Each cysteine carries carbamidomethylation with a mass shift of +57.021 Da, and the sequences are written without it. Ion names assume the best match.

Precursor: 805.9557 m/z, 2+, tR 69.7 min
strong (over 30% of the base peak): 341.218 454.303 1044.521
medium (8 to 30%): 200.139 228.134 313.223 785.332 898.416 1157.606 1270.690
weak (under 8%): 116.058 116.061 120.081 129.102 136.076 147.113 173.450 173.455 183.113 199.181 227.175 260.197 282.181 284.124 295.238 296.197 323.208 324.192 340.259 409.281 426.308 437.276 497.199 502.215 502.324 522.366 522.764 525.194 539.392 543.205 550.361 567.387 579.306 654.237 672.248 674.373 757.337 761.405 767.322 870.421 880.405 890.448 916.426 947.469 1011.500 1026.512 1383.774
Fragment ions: y1 +K at 147.113, y2 +L at 260.197, y4 +EI at 502.324, y6 +GD at 674.373, y7 +S at 761.405, y8 +E at 890.448, y9 +G at 947.469, y10 +P at 1044.521, y10^2+ at 522.764, y11 +I at 1157.606, y11^2+ at 579.306, y12 +L at 1270.690, y13 +L at 1383.774, b2 +NL at 228.134, b3 +L at 341.218, b4 +L at 454.303, b5 +I at 567.387, y1-H2O at 129.102, y10-H2O at 1026.512, b3-H2O at 323.208, b3-NH3 at 324.192, b4-NH3 at 437.276, b5-NH3 at 550.361, a2 at 200.139, a3 at 313.223, a4 at 426.308, a5 at 539.392, int. LL-CO at 199.181, int. LL at 227.175, int. PGE at 284.124, int. LLL at 340.259, int. PGESGD at 543.205
Peptide call: NLLLIPGESGDEILK
Chance of being right: 70%
Not ruled out: NLILIPGESGDEILK [25%]
Observed mass: 1609.897 Da

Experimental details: Organisms in this study: Sulfurospirillum multivorans and Sulfurospirillum cavolei NBRC 109482. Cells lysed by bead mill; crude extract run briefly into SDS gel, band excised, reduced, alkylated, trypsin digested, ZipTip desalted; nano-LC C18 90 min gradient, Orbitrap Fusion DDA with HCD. Recorded for this sample: material: cells; extract: crude extract, short SDS gel cleanup. Proteolysis was carried out with trypsin. Acquired on Orbitrap Fusion with HCD.